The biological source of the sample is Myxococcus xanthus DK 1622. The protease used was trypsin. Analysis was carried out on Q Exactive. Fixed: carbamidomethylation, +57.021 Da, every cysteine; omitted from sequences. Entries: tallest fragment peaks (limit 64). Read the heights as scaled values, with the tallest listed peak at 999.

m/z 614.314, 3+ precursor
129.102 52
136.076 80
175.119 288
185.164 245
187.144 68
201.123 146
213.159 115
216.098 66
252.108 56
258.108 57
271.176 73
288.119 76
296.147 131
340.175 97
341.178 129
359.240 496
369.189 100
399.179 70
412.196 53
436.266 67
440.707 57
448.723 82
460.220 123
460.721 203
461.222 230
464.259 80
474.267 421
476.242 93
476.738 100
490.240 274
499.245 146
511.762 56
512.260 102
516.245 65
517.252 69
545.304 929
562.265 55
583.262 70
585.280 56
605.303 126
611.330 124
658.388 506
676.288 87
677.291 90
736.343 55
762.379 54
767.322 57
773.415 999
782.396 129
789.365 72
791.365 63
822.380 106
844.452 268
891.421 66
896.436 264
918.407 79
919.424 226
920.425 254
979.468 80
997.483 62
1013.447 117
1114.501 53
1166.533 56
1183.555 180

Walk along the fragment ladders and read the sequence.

The uncharged mass of the precursor at m/z 614.314 (3+) is 1839.920 Da.

y fragments, read from the C-terminus, starting with one water and one proton (19.018):
y1 175.119: +156.101 = R
y3 359.240: +184.121 = tentatively A + L/I, order unknown
y4 474.267: +115.027 = D
y5 545.304: +71.037 = A
y6 658.388: +113.084 = L/I
y7 773.415: +115.027 = D
y8 844.452: +71.037 = A
Subtract the last y ion from the whole peptide (MH+): 996.48 = a gap, left open

b-ion ladder, read starting at the N-terminus, from a single proton (1.007):
b2 213.159: +212.152 = tentatively L/I + V, order unknown
b4 464.259: +251.100 = tentatively H + N, order unknown
b5 611.330: +147.071 = F
b(n) 782.396: +171.066 = tentatively G + N, order unknown
b(n) 896.436: +114.040 = N
b(n) 997.483: +101.047 = T
b(n) 1183.555: +186.072 = tentatively W, or A + D, or E + G, order unknown

Reading, N- to C-terminus: [212.152][251.100]F[171.066]NTADLAD[184.121]R (unresolved stretches are given as masses). Any L could be I.

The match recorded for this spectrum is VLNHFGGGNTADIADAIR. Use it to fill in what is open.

VL accounts for the 212.152 gap (calc. 212.152).
NH accounts for the 251.100 gap (calc. 251.102).
GGG accounts for the 171.066 gap (calc. 171.064).
AI accounts for the 184.121 gap (calc. 184.121).
Whole peptide: calculated 1839.923 Da, measured 1839.920.

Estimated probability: 0.99
Explained peaks: 175.119 y1, 185.164 a2, 213.159 b2, 216.098 internal-NT, 252.108 internal-NH, 258.108 internal-ADA, 271.176 y2-NH3, 288.119 internal-TAD, 359.240 y3, 399.179 internal-NHF, 436.266 a4, 448.723 b9^2+, 464.259 b4, 474.267 y4, 490.240 b10-H2O^2+, 499.245 b10^2+, 512.260 internal-LNHF, 545.304 y5, 611.330 b5, 658.388 y6, 773.415 y7, 782.396 b8, 844.452 y8, 896.436 b9, 979.468 b10-H2O, 997.483 b10, 1183.555 b12